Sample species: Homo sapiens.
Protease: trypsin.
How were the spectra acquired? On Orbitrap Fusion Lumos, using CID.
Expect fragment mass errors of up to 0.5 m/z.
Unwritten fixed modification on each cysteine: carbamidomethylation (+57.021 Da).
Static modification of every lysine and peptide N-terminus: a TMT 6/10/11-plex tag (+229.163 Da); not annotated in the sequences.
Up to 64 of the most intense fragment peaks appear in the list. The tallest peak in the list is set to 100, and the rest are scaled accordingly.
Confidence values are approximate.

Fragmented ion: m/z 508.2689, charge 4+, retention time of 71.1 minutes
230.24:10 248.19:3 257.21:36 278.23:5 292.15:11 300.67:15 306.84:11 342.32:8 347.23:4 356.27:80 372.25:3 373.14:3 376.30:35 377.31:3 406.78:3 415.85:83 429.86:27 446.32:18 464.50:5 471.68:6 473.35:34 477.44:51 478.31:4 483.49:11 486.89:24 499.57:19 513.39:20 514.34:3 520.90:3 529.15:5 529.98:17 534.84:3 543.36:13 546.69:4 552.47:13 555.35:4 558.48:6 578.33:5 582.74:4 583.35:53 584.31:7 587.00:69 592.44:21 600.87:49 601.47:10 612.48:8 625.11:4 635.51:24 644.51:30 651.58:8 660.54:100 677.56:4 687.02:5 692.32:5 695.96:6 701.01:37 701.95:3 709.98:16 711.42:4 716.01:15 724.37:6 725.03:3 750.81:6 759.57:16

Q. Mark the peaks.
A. 660.54: y9++, 415.85: y5++, 356.27: b4++, 587.00: y8++, 583.35: b3, 600.87: b8++, 701.01: b10-H2O++, 257.21: y2++, 376.30: y1, 473.35: y6++, 644.51: b9++, 429.86: b5++, 635.51: b9-H2O++, 486.89: b6++, 513.39: y2, 446.32: b2, 529.98: y7++, 709.98: b10++, 759.57: b11++, 552.47: b12+++, 543.36: b7++, 292.15: b3++, 306.84: y3++, 483.49: y10+++, 651.58: y9-H2O++, 612.48: y3, 584.31: b3 isotope, 724.37: y10++, 555.35: a3, 711.42: b4, 377.31: y1 isotope, 514.34: y2 isotope

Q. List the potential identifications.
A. SEHQFNIDSMVHK
Conf.: 0.99